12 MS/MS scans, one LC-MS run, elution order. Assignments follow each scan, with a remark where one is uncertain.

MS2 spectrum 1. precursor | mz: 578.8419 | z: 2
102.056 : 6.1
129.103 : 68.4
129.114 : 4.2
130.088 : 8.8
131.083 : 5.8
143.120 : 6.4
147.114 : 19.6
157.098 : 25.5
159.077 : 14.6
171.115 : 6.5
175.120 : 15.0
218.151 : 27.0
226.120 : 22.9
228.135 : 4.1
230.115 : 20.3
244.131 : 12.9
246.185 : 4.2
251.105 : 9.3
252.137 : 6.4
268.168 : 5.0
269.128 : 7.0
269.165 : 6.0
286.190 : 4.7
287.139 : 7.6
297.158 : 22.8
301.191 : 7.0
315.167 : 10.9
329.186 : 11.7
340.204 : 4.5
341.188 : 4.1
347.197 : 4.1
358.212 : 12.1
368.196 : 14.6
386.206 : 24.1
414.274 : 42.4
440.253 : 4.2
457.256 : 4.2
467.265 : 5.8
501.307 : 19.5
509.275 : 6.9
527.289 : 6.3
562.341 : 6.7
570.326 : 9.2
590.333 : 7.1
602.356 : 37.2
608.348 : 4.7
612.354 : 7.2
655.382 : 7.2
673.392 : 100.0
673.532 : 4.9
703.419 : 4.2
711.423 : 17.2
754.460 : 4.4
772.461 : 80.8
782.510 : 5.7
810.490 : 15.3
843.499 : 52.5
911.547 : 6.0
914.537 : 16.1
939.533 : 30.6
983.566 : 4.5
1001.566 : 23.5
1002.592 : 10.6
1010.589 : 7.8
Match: IRVGGEVVEAK - 99%
Formula: C50H89N15O16
Theoretical neutral mass: 1155.6612 Da
Protein match: Thioredoxin reductase (trxB, A0A4P6HKC6)
Location: 94-104
Residues the ladder does not order: I1-E6
Peak annotations: 129.103 y1-H2O; 939.533 b9; 218.151 y2; 386.206 y8-NH3²⁺; 147.114 y1; 711.423 b7; 810.490 b8; 329.186 y3-H2O; 570.326 precursor-NH3²⁺; 130.088 y1-NH3; 612.354 b6; 102.056 imm(E); 129.114 imm(R); 347.197 y3

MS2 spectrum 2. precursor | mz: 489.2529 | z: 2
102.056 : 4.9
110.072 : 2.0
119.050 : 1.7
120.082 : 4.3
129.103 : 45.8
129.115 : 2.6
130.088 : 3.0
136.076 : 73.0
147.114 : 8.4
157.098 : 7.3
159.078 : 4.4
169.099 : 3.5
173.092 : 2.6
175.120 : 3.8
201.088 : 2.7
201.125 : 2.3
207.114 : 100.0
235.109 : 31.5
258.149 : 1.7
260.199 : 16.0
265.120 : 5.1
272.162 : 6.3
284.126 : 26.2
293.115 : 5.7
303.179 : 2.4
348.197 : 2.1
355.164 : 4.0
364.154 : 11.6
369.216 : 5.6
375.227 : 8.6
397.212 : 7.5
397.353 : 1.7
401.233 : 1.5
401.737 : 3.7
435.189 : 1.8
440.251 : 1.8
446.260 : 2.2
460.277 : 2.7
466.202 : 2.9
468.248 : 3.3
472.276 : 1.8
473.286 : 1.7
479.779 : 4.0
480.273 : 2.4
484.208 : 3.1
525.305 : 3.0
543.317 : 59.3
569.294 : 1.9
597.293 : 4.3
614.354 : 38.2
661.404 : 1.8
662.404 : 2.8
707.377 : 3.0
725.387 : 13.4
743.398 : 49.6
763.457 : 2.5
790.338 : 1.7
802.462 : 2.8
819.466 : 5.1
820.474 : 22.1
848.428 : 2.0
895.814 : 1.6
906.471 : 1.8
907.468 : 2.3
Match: AYEAPADLK - 99%
Formula: C44H68N10O15
Theoretical neutral mass: 976.4866 Da
Protein match: Glutamate synthase (C3Y92_19820, A0A4P6HPY1)
Location: 103-111
Residues the ladder does not order: none
Peak annotations: 207.114 a2; 136.076 imm(Y); 543.317 y5; 743.398 y7; 129.103 y1-H2O; 614.354 y6; 235.109 b2; 284.126 internal-PAD; 260.199 y2; 725.387 y7-H2O; 364.154 b3; 375.227 y3; 147.114 y1; 397.212 internal-PADL; 272.162 y5²⁺; 293.115 internal-YE; 265.120 internal-YE-CO; 102.056 imm(E); 355.164 internal-APAD; 169.099 internal-AP; 130.088 y1-NH3; 525.305 y5-H2O; 201.088 internal-EA; 173.092 internal-EA-CO; 446.260 y4; 906.471 y8; 435.189 b4

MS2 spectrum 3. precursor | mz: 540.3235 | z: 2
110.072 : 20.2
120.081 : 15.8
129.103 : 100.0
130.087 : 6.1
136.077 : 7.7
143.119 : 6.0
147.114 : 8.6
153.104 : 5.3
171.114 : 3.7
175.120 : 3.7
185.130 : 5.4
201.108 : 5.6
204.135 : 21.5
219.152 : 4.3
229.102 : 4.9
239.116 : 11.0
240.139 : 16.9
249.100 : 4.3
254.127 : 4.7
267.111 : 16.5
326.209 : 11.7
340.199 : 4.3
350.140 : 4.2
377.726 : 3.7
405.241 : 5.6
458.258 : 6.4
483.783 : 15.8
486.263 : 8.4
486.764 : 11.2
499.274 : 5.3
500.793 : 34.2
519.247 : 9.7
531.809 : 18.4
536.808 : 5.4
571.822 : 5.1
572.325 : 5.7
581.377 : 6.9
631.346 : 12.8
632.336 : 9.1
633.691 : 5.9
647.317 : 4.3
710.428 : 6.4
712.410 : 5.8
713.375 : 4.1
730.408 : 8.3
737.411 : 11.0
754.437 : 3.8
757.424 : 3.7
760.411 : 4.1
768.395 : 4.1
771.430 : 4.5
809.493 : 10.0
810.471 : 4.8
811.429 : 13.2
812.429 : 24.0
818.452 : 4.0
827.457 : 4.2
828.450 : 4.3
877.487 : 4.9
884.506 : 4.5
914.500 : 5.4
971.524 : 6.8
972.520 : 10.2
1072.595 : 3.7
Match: NRVEVRPPL - 90%
Formula: C47H82N16O13
Theoretical neutral mass: 1078.6247 Da
Protein match: diguanylate cyclase (C3Y92_02760, A0A4P6HGX3)
Location: 313-321
Residues the ladder does not order: N1-R2, V5-R6, P7-L9
Peak annotations: 531.809 precursor-NH3²⁺; 326.209 y3; 737.411 b6-NH3; 809.493 y7; 581.377 y5; 710.428 y6; 405.241 y7²⁺; 499.274 b4; 254.127 b2-NH3; 754.437 b6; 377.726 b6²⁺

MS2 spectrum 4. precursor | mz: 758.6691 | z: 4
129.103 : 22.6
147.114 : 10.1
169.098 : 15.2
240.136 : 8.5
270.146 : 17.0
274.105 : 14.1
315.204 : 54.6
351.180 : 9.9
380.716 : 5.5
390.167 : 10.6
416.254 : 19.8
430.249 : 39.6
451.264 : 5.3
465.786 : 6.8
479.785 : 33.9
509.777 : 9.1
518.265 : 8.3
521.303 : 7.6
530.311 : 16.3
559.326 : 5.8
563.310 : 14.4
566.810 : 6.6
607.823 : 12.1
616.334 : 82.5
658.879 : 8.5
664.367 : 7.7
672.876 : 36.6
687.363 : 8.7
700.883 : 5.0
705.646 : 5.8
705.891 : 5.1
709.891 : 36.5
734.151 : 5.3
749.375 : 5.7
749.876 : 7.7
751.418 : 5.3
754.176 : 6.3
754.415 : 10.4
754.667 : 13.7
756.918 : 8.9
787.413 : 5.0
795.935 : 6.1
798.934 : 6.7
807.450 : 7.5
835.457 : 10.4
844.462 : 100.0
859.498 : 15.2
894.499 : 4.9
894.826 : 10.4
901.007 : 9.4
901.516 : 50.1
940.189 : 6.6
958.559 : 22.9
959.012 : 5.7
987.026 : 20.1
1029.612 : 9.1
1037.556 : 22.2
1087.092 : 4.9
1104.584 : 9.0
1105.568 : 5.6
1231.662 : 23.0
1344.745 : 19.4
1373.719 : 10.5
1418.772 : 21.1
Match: VNHVRGPVVTGDLPATPYEKPFVKDPAK - 99%
Formula: C139H219N37O39
Theoretical neutral mass: 3030.6291 Da
Protein match: Indolepyruvate oxidoreductase subunit IorA (iorA, A0A4P6HRN3)
Location: 176-203
Residues the ladder does not order: V1-N2, V4-P7, G11-D12, P17-E19, P21-D25, P26-A27
Peak annotations: 844.462 y15²⁺; 616.334 b12²⁺; 315.204 y3; 901.516 y8; 430.249 b8²⁺; 672.876 b13²⁺; 709.891 y12²⁺; 479.785 b9²⁺; 1231.662 b12; 958.559 b9; 129.103 y1-H2O; 1037.556 y19²⁺; 1418.772 y12; 987.026 y18²⁺; 1344.745 b13; 270.146 internal-PAT; 530.311 b10²⁺; 169.098 internal-PA; 859.498 b8; 563.310 y15³⁺; 274.105 internal-TGD; 754.667 precursor-NH3⁴⁺ iso1; 607.823 b12-NH3²⁺; 390.167 internal-PYE; 894.826 y25³⁺ iso1; 754.415 precursor-NH3⁴⁺; 835.457 y15-H2O²⁺; 147.114 y1; 351.180 b3; 901.007 y16²⁺; 1029.612 y9; 756.918 b15²⁺; 518.265 internal-PYEK; 664.367 b13-NH3²⁺; 521.303 b10-H2O²⁺; 807.450 b16²⁺; 798.934 b16-NH3²⁺; 940.189 y26³⁺; 754.176 precursor-H2O⁴⁺; 795.935 y14²⁺; 380.716 b7²⁺; 451.264 y8²⁺; 751.418 y13-H2O²⁺; 700.883 y12-H2O²⁺; 787.413 y14-NH3²⁺; 894.499 y25³⁺; 1087.092 y20²⁺

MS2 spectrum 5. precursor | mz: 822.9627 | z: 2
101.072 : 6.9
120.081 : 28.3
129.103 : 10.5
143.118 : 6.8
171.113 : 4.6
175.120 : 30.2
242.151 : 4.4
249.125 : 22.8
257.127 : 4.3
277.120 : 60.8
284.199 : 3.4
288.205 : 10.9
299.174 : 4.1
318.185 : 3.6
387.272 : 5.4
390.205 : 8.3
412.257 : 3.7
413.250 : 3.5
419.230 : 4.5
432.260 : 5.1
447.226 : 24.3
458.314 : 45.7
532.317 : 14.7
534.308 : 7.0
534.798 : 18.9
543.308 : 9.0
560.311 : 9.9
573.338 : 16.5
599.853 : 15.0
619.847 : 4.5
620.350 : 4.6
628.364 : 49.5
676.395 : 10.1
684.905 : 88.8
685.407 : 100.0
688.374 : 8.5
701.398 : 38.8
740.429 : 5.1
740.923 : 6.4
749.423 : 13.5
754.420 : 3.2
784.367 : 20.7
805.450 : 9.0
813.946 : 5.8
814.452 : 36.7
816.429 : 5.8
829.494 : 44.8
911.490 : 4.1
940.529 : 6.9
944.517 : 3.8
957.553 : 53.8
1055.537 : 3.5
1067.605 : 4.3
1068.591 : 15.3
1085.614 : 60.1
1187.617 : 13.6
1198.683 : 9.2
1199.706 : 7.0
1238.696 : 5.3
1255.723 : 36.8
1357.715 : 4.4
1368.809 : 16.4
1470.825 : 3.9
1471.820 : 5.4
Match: FELGLQQKQDAVIR - 99%
Formula: C73H121N21O22
Theoretical neutral mass: 1643.8995 Da
Protein match: Acyl-CoA dehydrogenase (C3Y92_01775, A0A4P6HGH3)
Location: 324-337
Residues the ladder does not order: none
Peak annotations: 685.407 y12²⁺ iso1; 684.905 y12²⁺; 277.120 b2; 1085.614 y9; 957.553 y8; 628.364 y11²⁺; 458.314 y4; 829.494 y7; 701.398 y6; 1255.723 y11; 814.452 precursor-NH3²⁺; 175.120 y1; 120.081 imm(F); 447.226 b4; 249.125 a2; 534.798 y9-NH3²⁺; 573.338 y5; 1368.809 y12; 1068.591 y9-NH3; 599.853 y10²⁺; 532.317 a5; 1187.617 b10; 749.423 y13²⁺; 288.205 y2; 676.395 y12-NH3²⁺; 560.311 b5; 543.308 y9²⁺; 688.374 b6; 390.205 b3; 534.308 y9-H2O²⁺; 940.529 y8-NH3; 101.072 imm(Q); 143.118 internal-LG-CO; 816.429 b7; 387.272 y3; 1238.696 y11-NH3; 740.429 y13-H2O²⁺; 171.113 internal-LG; 620.350 y11-NH3²⁺ iso1; 419.230 a4; 619.847 y11-NH3²⁺; 1357.715 b12; 242.151 internal-LQ; 1067.605 y9-H2O; 257.127 internal-QQ; 299.174 internal-GLQ; 944.517 b8; 412.257 internal-LGLQ; 284.199 internal-LGL

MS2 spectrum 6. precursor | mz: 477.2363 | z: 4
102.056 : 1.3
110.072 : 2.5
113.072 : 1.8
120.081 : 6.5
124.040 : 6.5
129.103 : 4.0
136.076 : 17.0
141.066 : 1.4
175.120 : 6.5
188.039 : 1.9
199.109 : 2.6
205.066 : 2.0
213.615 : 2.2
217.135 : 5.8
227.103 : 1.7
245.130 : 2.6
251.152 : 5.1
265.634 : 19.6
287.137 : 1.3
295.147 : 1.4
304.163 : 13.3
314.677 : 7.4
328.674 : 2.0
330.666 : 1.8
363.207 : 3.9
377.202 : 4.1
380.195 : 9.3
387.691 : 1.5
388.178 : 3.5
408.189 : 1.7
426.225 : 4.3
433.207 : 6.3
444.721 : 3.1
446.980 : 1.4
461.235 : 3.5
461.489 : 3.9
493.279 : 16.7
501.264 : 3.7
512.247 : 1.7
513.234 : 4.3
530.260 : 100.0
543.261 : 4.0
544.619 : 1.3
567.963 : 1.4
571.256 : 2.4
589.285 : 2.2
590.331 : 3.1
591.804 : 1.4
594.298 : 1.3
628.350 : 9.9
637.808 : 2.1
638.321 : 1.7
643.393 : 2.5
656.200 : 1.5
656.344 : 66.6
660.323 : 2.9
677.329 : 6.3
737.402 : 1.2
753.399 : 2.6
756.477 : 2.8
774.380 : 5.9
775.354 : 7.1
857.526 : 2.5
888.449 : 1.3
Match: GM[Oxidation]ADKLSGELLDAYHNR - 99%
Formula: C80H128N24O28S
Theoretical neutral mass: 1904.9051 Da
Protein match: Small ribosomal subunit protein uS7 (rpsG, A0A4P6HMJ3)
Location: 115-131
Residues the ladder does not order: G1-M2, A3-L6, G8-E9, H15-N16
Peak annotations: 136.076 imm(Y); 775.354 y6; 175.120 y1; 426.225 y3; 461.489 precursor-CH4SO⁴⁺ iso1; 501.264 y8²⁺; 461.235 precursor-CH4SO⁴⁺; 388.178 y6²⁺; 444.721 y7²⁺; 660.323 y5; 110.072 imm(H); 589.285 y4; 213.615 y3²⁺; 637.808 y11²⁺; 205.066 b2; 330.666 y5²⁺; 567.963 y15³⁺; 295.147 y4²⁺; 141.066 b2-CH4SO; 594.298 y10²⁺; 102.056 imm(E); 888.449 y7
Looks chimeric with: LHELYPFPEER (3+, m/z 477.25): 251.152 b2; 304.163 y2; 380.195 b3; 433.207 y3; 493.279 b4; 530.260 y4; 656.344 b5; 677.329 y5; 753.399 b6; 774.380 y6

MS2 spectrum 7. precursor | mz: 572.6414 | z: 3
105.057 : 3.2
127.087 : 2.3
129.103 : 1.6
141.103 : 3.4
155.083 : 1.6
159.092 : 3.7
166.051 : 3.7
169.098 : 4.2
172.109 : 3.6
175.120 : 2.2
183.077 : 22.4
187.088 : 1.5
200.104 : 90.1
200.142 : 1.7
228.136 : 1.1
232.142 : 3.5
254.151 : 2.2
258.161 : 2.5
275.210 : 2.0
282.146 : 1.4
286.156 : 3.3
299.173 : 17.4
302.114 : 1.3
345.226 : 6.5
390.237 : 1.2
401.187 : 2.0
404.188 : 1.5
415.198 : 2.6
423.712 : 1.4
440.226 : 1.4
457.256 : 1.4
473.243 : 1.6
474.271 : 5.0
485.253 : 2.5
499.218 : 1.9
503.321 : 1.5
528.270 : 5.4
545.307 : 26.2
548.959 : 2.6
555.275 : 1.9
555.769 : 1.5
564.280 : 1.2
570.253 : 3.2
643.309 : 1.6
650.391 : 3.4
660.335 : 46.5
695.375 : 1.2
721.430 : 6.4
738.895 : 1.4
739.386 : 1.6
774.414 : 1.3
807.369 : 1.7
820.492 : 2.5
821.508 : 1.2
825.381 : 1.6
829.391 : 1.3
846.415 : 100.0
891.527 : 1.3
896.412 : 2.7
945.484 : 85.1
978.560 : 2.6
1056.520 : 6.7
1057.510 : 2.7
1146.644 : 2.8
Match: APASGDAPASAVAFLDKK - 90%
Formula: C76H122N20O25
Theoretical neutral mass: 1714.8890 Da
Protein match: Lipoprotein (C3Y92_10755, A0A4P6HM36)
Location: 32-49
Residues the ladder does not order: G5-D6, P8-A9
Peak annotations: 721.430 y6; 169.098 b2; 650.391 y5; 141.103 a2; 570.253 b7; 1146.644 y11; 896.412 b11; 548.959 y17³⁺; 978.560 y9; 820.492 y7; 275.210 y2; 499.218 b6; 807.369 b10-H2O; 129.103 y1-H2O; 825.381 b10; 503.321 y4; 738.895 y15²⁺; 774.414 y16²⁺; 891.527 y8; 695.375 y14²⁺; 390.237 y3
Looks chimeric with: AQVWDAELGR (2+, m/z 572.79): 175.120 y1; 200.104 b2; 232.142 y2; 299.173 b3; 345.226 y3; 474.271 y4; 485.253 b4; 545.307 y5; 660.335 y6; 846.415 y7; 945.484 y8

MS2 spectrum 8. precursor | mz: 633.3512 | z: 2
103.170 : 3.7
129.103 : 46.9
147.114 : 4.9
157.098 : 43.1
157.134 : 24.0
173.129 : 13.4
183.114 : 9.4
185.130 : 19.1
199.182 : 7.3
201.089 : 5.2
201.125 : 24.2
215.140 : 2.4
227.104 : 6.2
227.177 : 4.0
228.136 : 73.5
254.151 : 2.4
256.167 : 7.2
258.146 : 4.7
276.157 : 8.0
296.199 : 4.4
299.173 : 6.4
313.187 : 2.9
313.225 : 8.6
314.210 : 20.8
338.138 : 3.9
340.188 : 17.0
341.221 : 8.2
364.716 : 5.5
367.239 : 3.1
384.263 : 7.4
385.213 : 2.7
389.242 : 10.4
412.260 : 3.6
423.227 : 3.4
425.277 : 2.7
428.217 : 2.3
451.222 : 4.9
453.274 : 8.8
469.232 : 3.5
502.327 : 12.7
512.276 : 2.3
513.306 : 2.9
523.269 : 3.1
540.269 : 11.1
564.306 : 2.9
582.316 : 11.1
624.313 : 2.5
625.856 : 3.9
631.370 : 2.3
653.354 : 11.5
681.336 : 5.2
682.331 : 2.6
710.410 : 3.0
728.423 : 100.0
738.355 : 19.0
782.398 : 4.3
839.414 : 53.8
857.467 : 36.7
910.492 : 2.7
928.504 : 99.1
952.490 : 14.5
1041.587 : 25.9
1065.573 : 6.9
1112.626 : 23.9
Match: SILITGGTGSFGR - 99%
Formula: C55H92N16O18
Theoretical neutral mass: 1264.6776 Da
Protein match: UDP-N-acetylglucosamine 4,6-dehydratase (Inverting) (pseB, A0A4P6HQN5)
Location: 6-18
Residues the ladder does not order: S1-I2, G9-R13
Peak annotations: 839.414 y9; 201.125 b2; 314.210 b3; 738.355 y8; 952.490 y10; 173.129 a2; 183.114 b2-H2O; 1065.573 y11; 681.336 y7; 296.199 b3-H2O; 523.269 y5; 624.313 y6

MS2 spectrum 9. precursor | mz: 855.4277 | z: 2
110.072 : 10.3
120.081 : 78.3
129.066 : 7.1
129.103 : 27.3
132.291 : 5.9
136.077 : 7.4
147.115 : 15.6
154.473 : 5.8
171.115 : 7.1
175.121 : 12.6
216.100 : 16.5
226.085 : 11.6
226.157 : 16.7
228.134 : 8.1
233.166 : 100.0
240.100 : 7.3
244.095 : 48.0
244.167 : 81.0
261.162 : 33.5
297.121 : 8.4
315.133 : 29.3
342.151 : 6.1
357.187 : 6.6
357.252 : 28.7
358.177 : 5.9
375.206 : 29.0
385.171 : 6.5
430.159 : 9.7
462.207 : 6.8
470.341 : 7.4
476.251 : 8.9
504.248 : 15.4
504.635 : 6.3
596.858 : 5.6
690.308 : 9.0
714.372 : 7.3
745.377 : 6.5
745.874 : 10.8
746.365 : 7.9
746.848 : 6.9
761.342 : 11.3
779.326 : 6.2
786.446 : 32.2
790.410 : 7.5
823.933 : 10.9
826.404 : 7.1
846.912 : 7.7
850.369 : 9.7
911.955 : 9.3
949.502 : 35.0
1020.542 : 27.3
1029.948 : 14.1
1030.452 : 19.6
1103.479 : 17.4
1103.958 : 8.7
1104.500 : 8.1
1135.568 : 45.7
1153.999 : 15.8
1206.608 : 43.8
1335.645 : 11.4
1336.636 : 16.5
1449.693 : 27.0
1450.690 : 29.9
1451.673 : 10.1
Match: FINEADAYSNDILPK - 99%
Formula: C77H116N18O26
Theoretical neutral mass: 1708.8308 Da
Protein match: Protein HflK (hflK, A0A4P6HPJ5)
Location: 247-261
Residues the ladder does not order: F1-I2, S9-D11
Peak annotations: 233.166 a2; 244.167 y2; 120.081 imm(F); 244.095 internal-NE; 1135.568 y10; 1206.608 y11; 949.502 y8; 261.162 b2; 786.446 y7; 1450.690 y13 iso1; 315.133 internal-NEA; 375.206 b3; 357.252 y3; 129.103 y1-H2O; 1020.542 y9; 1449.693 y13; 226.157 y2-H2O; 216.100 internal-NE-CO; 147.115 y1; 504.248 b4; 226.085 internal-NE-H2O; 1335.645 y12; 761.342 b7; 430.159 internal-NEAD; 690.308 b6; 476.251 a4; 297.121 internal-NEA-H2O; 228.134 internal-IN; 846.912 precursor-NH3²⁺; 470.341 y4; 136.077 imm(Y); 357.187 b3-H2O; 358.177 b3-NH3

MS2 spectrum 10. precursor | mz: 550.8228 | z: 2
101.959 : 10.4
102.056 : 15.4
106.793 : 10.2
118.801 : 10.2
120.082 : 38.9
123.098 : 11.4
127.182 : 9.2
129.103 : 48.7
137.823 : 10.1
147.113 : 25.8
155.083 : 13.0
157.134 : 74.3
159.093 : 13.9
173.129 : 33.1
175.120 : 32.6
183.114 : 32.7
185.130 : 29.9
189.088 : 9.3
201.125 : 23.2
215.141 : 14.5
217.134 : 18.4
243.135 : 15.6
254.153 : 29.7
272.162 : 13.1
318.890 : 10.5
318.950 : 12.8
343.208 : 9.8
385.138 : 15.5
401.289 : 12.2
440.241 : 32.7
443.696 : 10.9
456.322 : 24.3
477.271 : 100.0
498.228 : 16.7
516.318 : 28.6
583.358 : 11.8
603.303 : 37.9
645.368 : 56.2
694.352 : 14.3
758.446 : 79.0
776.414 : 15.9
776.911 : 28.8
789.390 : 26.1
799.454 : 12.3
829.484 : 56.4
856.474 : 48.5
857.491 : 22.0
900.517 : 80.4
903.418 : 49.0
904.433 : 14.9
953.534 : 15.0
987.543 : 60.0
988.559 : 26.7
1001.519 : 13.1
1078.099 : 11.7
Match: LSAALEDILR - 99%
Formula: C48H85N13O16
Theoretical neutral mass: 1099.6237 Da
Protein match: DNA repair protein RecN (C3Y92_00310, A0A4P6HG89)
Location: 356-365
Residues the ladder does not order: none
Peak annotations: 900.517 y8; 758.446 y6; 987.543 y9; 829.484 y7; 645.368 y5; 173.129 a2; 183.114 b2-H2O; 175.120 y1; 254.153 b3-H2O; 516.318 y4; 201.125 b2; 102.056 imm(E); 272.162 b3; 401.289 y3

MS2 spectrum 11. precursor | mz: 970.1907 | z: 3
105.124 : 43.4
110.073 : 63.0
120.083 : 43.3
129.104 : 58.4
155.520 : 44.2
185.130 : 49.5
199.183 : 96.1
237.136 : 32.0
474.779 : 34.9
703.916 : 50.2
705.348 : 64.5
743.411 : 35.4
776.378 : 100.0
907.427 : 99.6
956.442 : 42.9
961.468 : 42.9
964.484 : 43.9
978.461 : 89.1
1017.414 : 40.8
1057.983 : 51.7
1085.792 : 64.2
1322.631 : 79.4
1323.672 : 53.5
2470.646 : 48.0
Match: LIEKEKVQAIIGTYGSSLAMAGGEVSEK - 60%
Peak annotations: 776.378 y8; 907.427 y9; 199.183 a2; 978.461 y10; 1322.631 y14; 705.348 y7; 129.104 y1-H2O; 703.916 b13-NH3²⁺; 185.130 internal-AI

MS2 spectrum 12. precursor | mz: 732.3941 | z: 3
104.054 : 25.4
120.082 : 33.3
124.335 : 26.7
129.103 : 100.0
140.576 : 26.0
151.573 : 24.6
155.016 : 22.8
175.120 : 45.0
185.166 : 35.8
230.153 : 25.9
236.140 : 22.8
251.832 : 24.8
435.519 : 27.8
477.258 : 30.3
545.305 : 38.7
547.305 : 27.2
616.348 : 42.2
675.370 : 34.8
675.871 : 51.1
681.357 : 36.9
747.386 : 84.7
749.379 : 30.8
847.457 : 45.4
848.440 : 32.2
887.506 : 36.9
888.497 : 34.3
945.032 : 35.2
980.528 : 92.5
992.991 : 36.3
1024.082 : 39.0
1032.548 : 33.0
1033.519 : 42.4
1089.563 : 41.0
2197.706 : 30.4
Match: LVAQRDPEAIANAVMALAADR - 90%
Formula: C93H159N29O30S
Theoretical neutral mass: 2194.1528 Da
Protein match: Colanic acid biosynthesis glycosyltransferase WcaL (C3Y92_00415, A0A4P6HGA9)
Location: 352-372
Residues the ladder does not order: L1-A9, A11-A13, L17-D20
Peak annotations: 980.528 b9; 747.386 y7; 675.871 b13²⁺ iso1; 175.120 y1; 616.348 y6; 545.305 y5; 185.166 a2; 675.370 b13²⁺; 1032.548 y20-H2O²⁺; 547.305 b10²⁺; 104.054 imm(M)

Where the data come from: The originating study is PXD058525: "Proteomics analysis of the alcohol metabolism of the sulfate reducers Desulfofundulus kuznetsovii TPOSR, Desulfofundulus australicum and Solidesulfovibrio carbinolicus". The sample: material: cells; genotype: wild type; treatment: electron donor: ethanol; dose: 20 mM; medium: sulfate basal medium with cobalt and vitamin B12; time: mid-exponential phase. The peptides come from proteins digested with trypsin. Instrument used: Orbitrap Exploris 480. Fragmentation used: HCD.